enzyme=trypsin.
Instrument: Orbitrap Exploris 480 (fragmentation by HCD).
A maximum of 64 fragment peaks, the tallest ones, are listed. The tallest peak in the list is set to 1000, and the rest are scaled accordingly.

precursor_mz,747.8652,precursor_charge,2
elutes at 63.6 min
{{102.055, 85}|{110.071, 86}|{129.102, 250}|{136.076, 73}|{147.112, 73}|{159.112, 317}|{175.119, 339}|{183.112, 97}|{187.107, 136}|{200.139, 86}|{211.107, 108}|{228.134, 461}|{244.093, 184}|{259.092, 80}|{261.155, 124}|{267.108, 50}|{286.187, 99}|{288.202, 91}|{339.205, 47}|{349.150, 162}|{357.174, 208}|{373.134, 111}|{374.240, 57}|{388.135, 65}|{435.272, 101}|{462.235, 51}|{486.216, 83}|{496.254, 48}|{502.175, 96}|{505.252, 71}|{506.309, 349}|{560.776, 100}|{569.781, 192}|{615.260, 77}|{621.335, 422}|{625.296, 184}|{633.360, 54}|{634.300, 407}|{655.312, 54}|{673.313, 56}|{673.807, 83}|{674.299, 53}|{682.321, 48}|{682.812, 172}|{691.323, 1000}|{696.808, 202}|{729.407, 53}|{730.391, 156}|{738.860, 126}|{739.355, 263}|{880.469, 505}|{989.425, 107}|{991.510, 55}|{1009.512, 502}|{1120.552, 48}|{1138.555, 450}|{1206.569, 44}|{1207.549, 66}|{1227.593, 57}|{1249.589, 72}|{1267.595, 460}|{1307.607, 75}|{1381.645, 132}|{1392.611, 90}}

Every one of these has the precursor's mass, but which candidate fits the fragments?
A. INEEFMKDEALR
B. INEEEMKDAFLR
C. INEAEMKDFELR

Answer: B

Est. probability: 99%
Interpreted peaks:
102.055	immonium E
175.119	y1
200.139	a2
211.107	b2-NH3
228.134	b2
244.093	internal NE
259.092	internal EE
288.202	y2
357.174	b3
373.134	internal NEE
388.135	internal EEE
435.272	y3
462.235	internal KDAF
486.216	b4
496.254	y8-H2O++
502.175	internal NEEE
506.309	y4
560.776	y9-H2O++
569.781	y9++
615.260	b5
621.335	y5
625.296	y10-H2O++
634.300	y10++
682.321	y11-H2O++
682.812	y11-NH3++
691.323	y11++
738.860	precursor-H2O++
739.355	precursor-NH3++
880.469	y7
989.425	b8
991.510	y8-H2O
1009.512	y8
1120.552	y9-H2O
1138.555	y9
1249.589	y10-H2O
1267.595	y10
1381.645	y11